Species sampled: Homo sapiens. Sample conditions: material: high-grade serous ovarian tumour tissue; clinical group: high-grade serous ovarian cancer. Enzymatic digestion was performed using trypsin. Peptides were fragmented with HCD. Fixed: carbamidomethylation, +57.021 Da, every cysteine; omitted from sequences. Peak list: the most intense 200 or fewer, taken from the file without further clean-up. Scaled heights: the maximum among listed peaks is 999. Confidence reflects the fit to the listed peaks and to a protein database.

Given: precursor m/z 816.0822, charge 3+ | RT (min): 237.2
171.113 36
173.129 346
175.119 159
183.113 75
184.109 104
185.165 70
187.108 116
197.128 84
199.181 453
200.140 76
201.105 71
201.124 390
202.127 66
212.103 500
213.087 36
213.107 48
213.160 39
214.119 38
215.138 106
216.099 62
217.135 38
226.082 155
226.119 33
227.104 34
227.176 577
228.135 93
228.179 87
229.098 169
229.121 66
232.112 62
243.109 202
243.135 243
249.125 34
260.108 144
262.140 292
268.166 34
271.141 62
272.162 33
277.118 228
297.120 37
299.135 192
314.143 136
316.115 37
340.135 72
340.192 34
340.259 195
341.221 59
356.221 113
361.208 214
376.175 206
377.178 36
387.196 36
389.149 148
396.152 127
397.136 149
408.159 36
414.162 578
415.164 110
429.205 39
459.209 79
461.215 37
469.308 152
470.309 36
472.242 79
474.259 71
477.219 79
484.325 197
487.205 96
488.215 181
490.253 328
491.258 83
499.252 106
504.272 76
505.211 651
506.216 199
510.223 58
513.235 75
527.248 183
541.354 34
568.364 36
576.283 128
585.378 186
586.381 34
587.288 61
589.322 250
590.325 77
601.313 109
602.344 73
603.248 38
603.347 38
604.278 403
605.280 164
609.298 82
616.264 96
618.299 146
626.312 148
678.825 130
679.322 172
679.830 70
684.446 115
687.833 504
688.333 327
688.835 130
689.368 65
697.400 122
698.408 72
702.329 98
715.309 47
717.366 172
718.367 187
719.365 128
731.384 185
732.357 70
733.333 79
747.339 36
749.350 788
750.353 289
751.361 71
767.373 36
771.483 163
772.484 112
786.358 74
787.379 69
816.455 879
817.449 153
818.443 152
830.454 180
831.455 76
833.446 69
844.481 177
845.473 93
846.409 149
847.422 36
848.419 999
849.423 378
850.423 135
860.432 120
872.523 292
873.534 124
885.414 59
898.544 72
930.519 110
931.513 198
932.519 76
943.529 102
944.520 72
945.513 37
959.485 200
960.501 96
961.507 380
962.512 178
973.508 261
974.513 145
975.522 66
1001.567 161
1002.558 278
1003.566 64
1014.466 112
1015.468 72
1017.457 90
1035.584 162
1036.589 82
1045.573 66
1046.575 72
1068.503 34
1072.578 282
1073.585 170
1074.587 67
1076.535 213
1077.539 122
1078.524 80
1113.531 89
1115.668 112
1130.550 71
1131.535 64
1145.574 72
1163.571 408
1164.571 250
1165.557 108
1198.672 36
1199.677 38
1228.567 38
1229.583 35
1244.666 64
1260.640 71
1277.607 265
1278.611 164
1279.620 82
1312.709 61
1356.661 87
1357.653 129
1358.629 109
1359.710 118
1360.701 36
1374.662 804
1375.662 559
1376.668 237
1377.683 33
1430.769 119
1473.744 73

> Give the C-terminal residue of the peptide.
K = lysine.

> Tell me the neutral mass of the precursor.
2445.225 Da, from (m/z − 1.00728) × 3.

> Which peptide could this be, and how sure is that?
1. LLLEPMFEVPNSDIVCVEVDK [99%]

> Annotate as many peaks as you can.
m/z 848.419: y7
m/z 1374.662: y12
m/z 749.350: y6
m/z 505.211: internal-EPMF
m/z 414.162: internal-PNSD
m/z 227.176: b2
m/z 1375.662: y12 13C
m/z 687.833: y12++
m/z 199.181: a2
m/z 1163.571: y10
m/z 604.278: internal-PMFEV
m/z 961.507: y8
m/z 849.423: y7 13C
m/z 490.253: y4
m/z 688.333: y12++ 13C
m/z 262.140: y2
m/z 750.353: y6 13C
m/z 1072.578: b9
m/z 1277.607: y11
m/z 973.508: b8
m/z 1164.571: y10 13C
m/z 589.322: y5
m/z 1376.668: y12 13C2
m/z 361.208: y3
m/z 1076.535: y9
m/z 506.216: internal-EPMF 13C
m/z 340.259: b3
m/z 299.135: internal-PNS
m/z 527.248: internal-PNSDI
m/z 488.215: internal-DIVC
m/z 962.512: y8 13C
m/z 679.322: y12-NH3++
m/z 1073.585: b9 13C
m/z 1278.611: y11 13C
m/z 605.280: internal-PMFEV 13C
m/z 469.308: b4
m/z 389.149: internal-CVE
m/z 626.312: internal-PNSDIV
m/z 974.513: b8 13C
m/z 850.423: y7 13C2
m/z 688.835: y12++ 13C2
m/z 678.825: y12-H2O++
m/z 1357.653: y12-NH3
m/z 697.400: b6
m/z 1077.539: y9 13C
m/z 356.221: internal-LLE
m/z 415.164: internal-PNSD 13C
m/z 1356.661: y12-H2O
m/z 228.179: b2 13C
m/z 491.258: y4 13C
m/z 1279.620: y11 13C2
m/z 472.242: y4-H2O
m/z 590.325: y5 13C
m/z 1473.744: y13
m/z 698.408: b6 13C
m/z 751.361: y6 13C2
m/z 679.830: y12-NH3++ 13C
m/z 1074.587: b9 13C2
m/z 975.522: b8 13C2
m/z 945.513: a8
m/z 470.309: b4 13C
m/z 408.159: internal-MFE

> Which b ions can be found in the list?
b2, b3, b4, b6, b8 and b9.

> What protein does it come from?
ATP-dependent clpX-like chaperone, mitochondrial (CLPX, O76031), residues 571 to 591.

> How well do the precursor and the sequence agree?
Calc. m/z 816.0797, error +3.1 ppm.

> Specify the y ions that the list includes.
y2, y3, y4, y5, y6, y7, y8, y9, y10, y11, y12 and y13.